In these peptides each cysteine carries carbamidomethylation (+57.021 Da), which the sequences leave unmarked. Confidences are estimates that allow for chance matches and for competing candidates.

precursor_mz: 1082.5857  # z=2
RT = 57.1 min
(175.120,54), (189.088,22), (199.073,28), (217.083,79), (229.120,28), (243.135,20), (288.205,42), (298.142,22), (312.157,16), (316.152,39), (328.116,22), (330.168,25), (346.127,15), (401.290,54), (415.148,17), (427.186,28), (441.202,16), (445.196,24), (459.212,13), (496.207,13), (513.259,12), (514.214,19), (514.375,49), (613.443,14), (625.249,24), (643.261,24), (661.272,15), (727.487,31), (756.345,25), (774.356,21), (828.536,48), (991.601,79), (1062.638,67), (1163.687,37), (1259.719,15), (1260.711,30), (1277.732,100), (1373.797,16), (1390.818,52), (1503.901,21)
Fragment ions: y11 at 1277.732 | y8 at 991.601 | b2 at 217.083 | y9 at 1062.638 | y3 at 401.290 | y1 at 175.120 | y12 at 1390.818 | y4 at 514.375 | y7 at 828.536 | y2 at 288.205 | b3 at 316.152 | y10 at 1163.687 | y6 at 727.487 | y11-NH3 at 1260.711 | b2-H2O at 199.073 | internal-EV at 229.120 | b4-H2O at 427.186 | internal-SEL at 330.168 | b7-H2O at 756.345 | b6-H2O at 643.261 | b4 at 445.196 | b3-H2O at 298.142 | a2 at 189.088 | internal-ESE-H2O at 328.116 | b7 at 774.356 | y13 at 1503.901 | internal-EL at 243.135 | b5-H2O at 514.214 | internal-SEL-H2O at 312.157 | y12-NH3 at 1373.797 | b6 at 661.272 | y11-H2O at 1259.719 | internal-ESE at 346.127 | y5 at 613.443 | internal-ESEL at 459.212
Shortlist:
- SEVESELINTAYTNVLLLR [almost certain]
Modified residues: none; Molecular formula: C95H158N24O33; Calculated monoisotopic mass: 2163.1423 Da; Matched intensity: 94%; Protein match: Leucine zipper transcription factor-like protein 1 (LZTFL1, Q9NQ48); Species: Homo sapiens; Stretches of unproven order: S1-E2, S5-E6

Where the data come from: The sample under study is from Homo sapiens. Ions fragmented via HCD.